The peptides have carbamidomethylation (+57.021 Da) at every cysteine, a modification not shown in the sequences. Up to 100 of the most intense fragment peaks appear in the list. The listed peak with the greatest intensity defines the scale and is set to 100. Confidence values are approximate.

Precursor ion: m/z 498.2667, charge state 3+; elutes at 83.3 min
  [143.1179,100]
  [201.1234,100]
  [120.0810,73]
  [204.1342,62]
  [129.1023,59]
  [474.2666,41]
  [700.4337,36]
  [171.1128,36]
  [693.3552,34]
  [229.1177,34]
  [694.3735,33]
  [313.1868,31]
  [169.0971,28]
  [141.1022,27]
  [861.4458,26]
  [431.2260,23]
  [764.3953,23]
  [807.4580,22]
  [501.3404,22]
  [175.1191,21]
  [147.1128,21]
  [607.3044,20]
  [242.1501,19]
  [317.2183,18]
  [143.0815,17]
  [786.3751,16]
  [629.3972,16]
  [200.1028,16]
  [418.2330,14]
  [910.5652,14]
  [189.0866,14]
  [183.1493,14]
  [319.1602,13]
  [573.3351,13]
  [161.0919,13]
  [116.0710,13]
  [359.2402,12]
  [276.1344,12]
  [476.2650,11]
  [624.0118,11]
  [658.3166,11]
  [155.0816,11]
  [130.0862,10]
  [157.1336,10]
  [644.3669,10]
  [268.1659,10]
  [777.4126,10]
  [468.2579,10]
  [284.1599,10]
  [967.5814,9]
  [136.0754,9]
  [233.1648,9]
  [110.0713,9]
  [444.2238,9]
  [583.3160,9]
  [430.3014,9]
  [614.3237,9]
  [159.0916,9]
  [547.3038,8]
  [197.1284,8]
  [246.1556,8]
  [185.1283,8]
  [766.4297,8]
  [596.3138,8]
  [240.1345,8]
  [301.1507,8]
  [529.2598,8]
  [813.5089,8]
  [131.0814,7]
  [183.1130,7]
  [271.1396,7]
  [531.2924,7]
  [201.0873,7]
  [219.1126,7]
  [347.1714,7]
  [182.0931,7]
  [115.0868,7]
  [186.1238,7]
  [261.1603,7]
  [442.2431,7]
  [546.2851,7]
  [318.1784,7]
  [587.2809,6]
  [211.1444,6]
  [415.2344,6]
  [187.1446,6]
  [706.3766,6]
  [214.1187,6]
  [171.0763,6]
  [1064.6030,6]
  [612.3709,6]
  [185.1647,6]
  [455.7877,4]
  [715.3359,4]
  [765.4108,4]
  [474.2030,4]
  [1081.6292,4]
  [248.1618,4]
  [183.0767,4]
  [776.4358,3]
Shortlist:
1) QAIFATPAFQVDGK (0.99)
Elemental formula: C69H105N17O20 | Calculated monoisotopic mass: 1491.7722 Da | Precursor mass error: +4.1 ppm | Cleavages seen: 11 of 13 | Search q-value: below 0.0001
Ions assigned: 120.0810 imm. F, 129.1023 y(1)-H2O, 130.0862 y(1)-NH3, 147.1128 y(1), 182.0931 b(2)-H2O, 183.0767 b(2)-NH3, 186.1238 y(2)-H2O, 200.1028 b(2), 204.1342 y(2), 301.1507 y(3)-H2O, 313.1868 b(3), 319.1602 y(3), 347.1714 int(AFQ), 418.2330 y(4), 431.2260 y(8) 2+, 442.2431 b(4)-H2O, 444.2238 int(PAFQ), 529.2598 y(5)-NH3, 531.2924 b(5), 546.2851 y(5), 614.3237 b(6)-H2O, 658.3166 int(PAFQVD), 693.3552 y(6), 764.3953 y(7), 861.4458 y(8)
Probable second peptide in the scan: AVAAVNGPIAQALIGK [z=3] - 171.1128 b(2), 242.1501 b(3), 317.2183 y(3), 430.3014 y(4), 501.3404 y(5), 583.3160 b(7), 629.3972 y(6), 700.4337 y(7), 910.5652 y(9), 1081.6292 y(11)

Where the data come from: Taxonomy: Escherichia coli. Proteolysis was carried out with trypsin. Instrument and fragmentation method: Q Exactive Plus, HCD.